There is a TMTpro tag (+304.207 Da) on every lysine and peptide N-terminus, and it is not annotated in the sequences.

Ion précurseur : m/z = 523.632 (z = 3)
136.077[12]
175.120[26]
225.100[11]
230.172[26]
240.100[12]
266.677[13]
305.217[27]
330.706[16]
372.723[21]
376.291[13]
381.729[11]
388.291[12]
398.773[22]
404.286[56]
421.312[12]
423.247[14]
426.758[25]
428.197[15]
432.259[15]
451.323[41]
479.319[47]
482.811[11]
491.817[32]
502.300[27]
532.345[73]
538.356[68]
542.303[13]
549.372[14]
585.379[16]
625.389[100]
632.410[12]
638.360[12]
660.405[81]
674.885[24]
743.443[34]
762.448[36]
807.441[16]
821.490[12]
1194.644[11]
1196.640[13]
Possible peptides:
1) VQQM(ox)HSSK - almost certain
Backbone bonds with an ion: 7 of 7
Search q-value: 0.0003
Protein: UBX domain-containing protein 4 (Ubxn4, Q8VCH8)
Position in protein: 109-116
Organism: Mus musculus
Measured neutral mass: 1567.874 Da
Annotated peaks: 451.323 y1 | 538.356 y2 | 625.389 y3 | 762.448 y4 | 381.729 y4 2+ | 404.286 b1 | 532.345 b2 | 660.405 b3 | 807.441 b4 | 372.723 y4-H2O 2+ | 743.443 b4-CH4SO | 376.291 a1 | 632.410 a3 | 502.300 precursor-CH4SO 3+ | 225.100 internal HS | 305.217 tag ion

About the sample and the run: The sample was taken from Mus musculus. Sample details: run type: fraction series; material: hippocampus; fraction: 1. Enzymatic digestion was performed using trypsin. Data were collected with HCD fragmentation on Orbitrap Exploris 480.